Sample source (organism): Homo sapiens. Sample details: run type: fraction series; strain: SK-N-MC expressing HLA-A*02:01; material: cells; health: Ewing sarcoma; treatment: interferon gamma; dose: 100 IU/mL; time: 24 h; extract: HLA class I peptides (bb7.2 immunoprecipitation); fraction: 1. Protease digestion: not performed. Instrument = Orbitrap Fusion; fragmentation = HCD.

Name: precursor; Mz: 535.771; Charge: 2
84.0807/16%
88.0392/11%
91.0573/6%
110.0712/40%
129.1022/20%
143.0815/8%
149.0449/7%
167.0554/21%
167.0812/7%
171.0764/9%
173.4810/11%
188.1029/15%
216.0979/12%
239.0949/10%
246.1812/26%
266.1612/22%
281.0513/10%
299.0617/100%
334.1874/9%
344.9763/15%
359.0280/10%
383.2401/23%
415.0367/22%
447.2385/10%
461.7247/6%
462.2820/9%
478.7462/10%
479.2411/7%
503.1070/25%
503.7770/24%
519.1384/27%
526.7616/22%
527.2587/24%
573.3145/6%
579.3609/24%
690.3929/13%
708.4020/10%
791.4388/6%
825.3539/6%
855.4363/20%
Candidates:
1) NTM[Oxidation]EPVHKV: 99%
Formula: C45H75N13O15S
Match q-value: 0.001
From protein: HMG box transcription factor BBX (BBX, Q8WY36)
Organism: Homo sapiens
Measured neutral mass: 1069.527 Da
Labelled peaks: Imm-K-NH3 at 84.0807, Imm-H at 110.0712, a2 at 188.1029, b2 at 216.0979, y2 at 246.1812, PVH internal at 334.1874, y3 at 383.2401, PVHK internal at 462.2820, y8^2+ at 478.7462, parent-H2O^2+ at 526.7616, parent-NH3^2+ at 527.2587, y5 at 579.3609, y6-H2O at 690.3929, y6 at 708.4020, y7-CH4SO at 791.4388, b7 at 825.3539, y7 at 855.4363